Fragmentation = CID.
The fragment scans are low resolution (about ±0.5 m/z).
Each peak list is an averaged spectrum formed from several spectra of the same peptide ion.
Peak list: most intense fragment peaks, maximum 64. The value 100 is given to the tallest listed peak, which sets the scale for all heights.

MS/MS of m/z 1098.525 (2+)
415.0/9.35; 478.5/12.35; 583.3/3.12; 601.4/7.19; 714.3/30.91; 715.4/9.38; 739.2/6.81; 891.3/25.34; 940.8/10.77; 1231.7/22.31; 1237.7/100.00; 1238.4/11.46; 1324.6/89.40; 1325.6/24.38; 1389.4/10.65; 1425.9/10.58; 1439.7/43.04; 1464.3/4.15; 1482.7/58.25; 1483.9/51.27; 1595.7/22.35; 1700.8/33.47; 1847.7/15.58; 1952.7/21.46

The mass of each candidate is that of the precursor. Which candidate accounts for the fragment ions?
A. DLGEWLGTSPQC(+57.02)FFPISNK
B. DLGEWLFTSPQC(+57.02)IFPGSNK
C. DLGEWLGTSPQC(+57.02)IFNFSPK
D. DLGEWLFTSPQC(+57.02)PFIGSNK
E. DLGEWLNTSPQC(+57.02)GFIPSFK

C. Matched b and y ions per candidate: 9 for A, 6 for B, 12 for C, 6 for D and 7 for E.

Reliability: very high, 99%
Ions assigned: 415.0 = b4 | 478.5 = y4 | 583.3 = b5-H2O | 601.4 = b5 | 714.3 = b6 | 715.4 = b6 isotope | 739.2 = y6 | 891.3 = y15(2+) | 1237.7 = y10 | 1324.6 = y11 | 1325.6 = y11 isotope | 1425.9 = y12 | 1439.7 = b13-H2O | 1482.7 = y13 | 1595.7 = y14 | 1700.8 = b15-H2O | 1847.7 = b16-H2O | 1952.7 = b17